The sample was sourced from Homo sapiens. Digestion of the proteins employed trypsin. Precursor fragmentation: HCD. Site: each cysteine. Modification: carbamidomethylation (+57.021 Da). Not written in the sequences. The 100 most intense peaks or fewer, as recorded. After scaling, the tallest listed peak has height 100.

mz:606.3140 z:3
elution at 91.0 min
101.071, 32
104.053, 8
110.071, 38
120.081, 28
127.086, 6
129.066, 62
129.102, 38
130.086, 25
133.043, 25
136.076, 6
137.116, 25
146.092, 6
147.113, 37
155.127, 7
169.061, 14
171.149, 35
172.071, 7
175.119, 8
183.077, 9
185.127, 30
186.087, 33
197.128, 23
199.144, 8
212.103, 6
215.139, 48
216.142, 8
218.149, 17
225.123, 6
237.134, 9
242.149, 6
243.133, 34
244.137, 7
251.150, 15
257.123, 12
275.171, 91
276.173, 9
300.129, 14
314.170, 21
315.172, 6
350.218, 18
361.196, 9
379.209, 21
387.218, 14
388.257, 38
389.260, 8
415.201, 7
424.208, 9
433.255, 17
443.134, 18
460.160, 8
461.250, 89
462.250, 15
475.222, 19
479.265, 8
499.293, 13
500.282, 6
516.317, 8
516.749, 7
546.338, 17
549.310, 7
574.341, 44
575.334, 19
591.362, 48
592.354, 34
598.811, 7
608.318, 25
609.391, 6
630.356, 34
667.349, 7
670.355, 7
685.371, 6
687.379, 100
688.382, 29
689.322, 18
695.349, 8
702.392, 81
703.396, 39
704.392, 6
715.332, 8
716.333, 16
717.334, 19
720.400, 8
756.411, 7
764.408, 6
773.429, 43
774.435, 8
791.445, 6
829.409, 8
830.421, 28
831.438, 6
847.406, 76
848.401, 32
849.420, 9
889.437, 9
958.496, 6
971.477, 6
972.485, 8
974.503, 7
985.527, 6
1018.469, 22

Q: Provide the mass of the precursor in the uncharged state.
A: It comes to 1815.920 Da, via (m/z − 1.00728) × 3.

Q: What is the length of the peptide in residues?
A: The peptide is 17 residues long.

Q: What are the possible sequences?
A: EIVLTQTGQCGNQIGAK [99%]

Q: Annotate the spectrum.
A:
101.071	Imm-Q
129.102	y1-H2O
130.086	y1-NH3
133.043	Imm-C(cam)
147.113	y1
215.139	a2
216.142	a2 M+1
218.149	y2
225.123	b2-H2O
242.149	internal IGA
243.133	b2
244.137	b2 M+1
275.171	y3
276.173	y3 M+1
300.129	internal GNQ
388.257	y4
389.260	y4 M+1
424.208	y8^2
460.160	internal QCGN
499.293	y5-NH3
516.317	y5
516.749	y10^2
630.356	y6
670.355	y7-NH3
687.379	y7
688.382	y7 M+1
847.406	y8

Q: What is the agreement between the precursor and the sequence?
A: The error is +2.9 ppm relative to the theoretical m/z of 606.3122.